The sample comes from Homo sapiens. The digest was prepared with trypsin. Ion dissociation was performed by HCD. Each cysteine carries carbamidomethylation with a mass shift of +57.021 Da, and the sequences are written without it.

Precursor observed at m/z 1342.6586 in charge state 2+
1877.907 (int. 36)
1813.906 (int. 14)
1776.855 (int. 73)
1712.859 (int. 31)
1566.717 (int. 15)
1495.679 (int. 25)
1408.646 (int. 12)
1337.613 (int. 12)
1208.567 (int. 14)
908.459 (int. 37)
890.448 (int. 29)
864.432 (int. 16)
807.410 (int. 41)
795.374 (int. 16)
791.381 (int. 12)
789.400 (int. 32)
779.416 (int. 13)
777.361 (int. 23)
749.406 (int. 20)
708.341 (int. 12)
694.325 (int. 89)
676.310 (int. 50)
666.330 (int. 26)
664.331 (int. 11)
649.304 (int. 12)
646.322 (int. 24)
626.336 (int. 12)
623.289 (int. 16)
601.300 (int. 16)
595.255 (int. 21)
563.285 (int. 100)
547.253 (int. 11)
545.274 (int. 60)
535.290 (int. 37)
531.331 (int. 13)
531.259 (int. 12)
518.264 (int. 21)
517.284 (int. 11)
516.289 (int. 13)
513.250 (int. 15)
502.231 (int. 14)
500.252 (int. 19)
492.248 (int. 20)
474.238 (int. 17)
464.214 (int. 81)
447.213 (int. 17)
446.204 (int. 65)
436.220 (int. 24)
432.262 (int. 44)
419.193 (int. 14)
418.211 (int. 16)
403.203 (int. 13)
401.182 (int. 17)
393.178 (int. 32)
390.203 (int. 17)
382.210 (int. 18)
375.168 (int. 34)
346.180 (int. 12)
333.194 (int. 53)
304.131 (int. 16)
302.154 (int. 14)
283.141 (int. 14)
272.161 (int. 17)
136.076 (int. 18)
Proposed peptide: AGYTAVMITPLASAETNEDM[Oxidation]AVVWK (prob. 0.99)
PTMs: oxidation on M20
Molecular formula: C118H186N28O39S2
Theoretical neutral mass: 2683.2873 Da
Cleavages seen: 16 of 24
Source protein: KN motif and ankyrin repeat domain-containing protein 4 (KANK4, Q5T7N3)
Protein positions: 857-881
Species: Homo sapiens
Precursor neutral mass: 2683.303 Da
Residues the ladder does not order: A1-T4, P10-L11, T16-E18, M20-A21, W24-K25
Matched peaks:
  563.285 b6
  694.325 b7
  464.214 b5
  1776.855 y16
  446.204 b5-H2O
  545.274 b6-H2O
  333.194 y2
  676.310 b7-H2O
  432.262 y3
  807.410 b8
  908.459 b9
  535.290 a6
  1877.907 y17
  375.168 b4-H2O
  393.178 b4
  789.400 b8-H2O
  1712.859 y16-CH4SO
  890.448 b9-H2O
  666.330 a7
  1495.679 y13
  436.220 a5
  749.406 y6
  136.076 imm(Y)
  272.161 int(TAV)
  864.432 y7
  1566.717 y14
  302.154 int(AVM)
  1208.567 y10
  1813.906 y17-CH4SO
  403.203 int(TAVM)
  531.331 y4
  779.416 a8
  346.180 int(MIT)
  1337.613 y11
  1408.646 y12